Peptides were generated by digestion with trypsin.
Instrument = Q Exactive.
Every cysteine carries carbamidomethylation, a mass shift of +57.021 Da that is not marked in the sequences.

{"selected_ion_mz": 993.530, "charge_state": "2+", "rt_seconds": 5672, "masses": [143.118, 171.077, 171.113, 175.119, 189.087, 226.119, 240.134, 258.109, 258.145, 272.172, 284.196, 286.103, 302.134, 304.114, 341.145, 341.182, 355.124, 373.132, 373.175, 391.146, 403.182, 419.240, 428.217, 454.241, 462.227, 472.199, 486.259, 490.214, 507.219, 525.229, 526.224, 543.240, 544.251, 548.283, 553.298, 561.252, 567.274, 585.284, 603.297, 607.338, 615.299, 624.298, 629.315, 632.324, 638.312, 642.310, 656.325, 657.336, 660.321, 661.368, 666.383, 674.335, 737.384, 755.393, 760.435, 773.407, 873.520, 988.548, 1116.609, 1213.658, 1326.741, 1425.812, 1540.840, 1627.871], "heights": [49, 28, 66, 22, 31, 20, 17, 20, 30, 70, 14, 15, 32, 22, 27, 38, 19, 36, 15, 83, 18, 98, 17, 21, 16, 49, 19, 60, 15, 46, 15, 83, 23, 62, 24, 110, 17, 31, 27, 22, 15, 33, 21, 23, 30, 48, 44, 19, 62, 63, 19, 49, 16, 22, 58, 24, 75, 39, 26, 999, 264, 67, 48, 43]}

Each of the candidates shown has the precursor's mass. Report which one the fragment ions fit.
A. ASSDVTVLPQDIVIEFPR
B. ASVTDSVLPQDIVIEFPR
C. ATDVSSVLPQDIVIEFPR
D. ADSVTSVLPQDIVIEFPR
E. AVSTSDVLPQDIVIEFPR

E, peptide AVSTSDVLPQDIVIEFPR. Matching b and y ions: 16 for A, 18 for B, 16 for C, 17 for D and 20 for E.

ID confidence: firm, 99%
Peak identities: a2+ = 143.118, ST-H2O internal = 171.077, b2+ = 171.113, y1+ = 175.119, ST internal = 189.087, PQ internal = 226.119, b3-H2O+ = 240.134, b3+ = 258.145, y2+ = 272.172, TSD-H2O internal = 286.103, SDV internal = 302.134, TSD internal = 304.114, PQD internal = 341.145, b4-H2O+ = 341.182, STSD internal = 391.146, TSDV internal = 403.182, y3+ = 419.240, b5-H2O+ = 428.217, b6-H2O+ = 543.240, y4+ = 548.283, PQDIV internal = 553.298, b6+ = 561.252, y10++ = 607.338, a7+ = 632.324, b7-H2O+ = 642.310, b7+ = 660.321, y5+ = 661.368, PQDIVI internal = 666.383, b8-H2O+ = 755.393, y6+ = 760.435, b8+ = 773.407, y7+ = 873.520, y8+ = 988.548, y9+ = 1116.609, y10+ = 1213.658, y11+ = 1326.741, y12+ = 1425.812, y13+ = 1540.840, y14+ = 1627.871